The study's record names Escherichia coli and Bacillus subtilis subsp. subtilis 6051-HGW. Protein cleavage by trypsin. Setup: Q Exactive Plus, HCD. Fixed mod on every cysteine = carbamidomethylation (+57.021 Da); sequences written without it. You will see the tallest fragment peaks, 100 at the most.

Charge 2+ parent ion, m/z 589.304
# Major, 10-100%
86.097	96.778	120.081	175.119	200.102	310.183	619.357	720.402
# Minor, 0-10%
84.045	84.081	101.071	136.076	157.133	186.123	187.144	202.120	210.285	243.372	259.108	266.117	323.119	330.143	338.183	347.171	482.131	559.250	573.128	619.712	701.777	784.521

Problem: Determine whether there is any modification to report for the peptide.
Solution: Yes. Mods: cyclisation to pyroglutamate on the N-terminus.

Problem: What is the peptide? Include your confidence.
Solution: (-17.03)-QFAQTPALYR
Reliability: 0.99

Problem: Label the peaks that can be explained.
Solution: 175.119 y1, 338.183 y2, 619.357 y5, 310.183 y5++, 720.402 y6, 259.108 b2, 330.143 b3, 559.250 b5, 84.045 a1, 200.102 int AQ, 347.171 int FAQ, 86.097 imm(L/I), 101.071 imm(Q), 120.081 imm(F), 136.076 imm(Y)

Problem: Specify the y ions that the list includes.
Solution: y1, y2, y5 and y6.

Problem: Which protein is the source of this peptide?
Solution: Right origin-binding protein (rob, P0ACI1, Escherichia coli), residues 95 to 104.

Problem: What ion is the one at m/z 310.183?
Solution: m/z 310.183 is labelled y5++, which refers to the last 5 residues (PALYR), charge 2+.

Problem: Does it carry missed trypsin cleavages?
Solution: None were missed.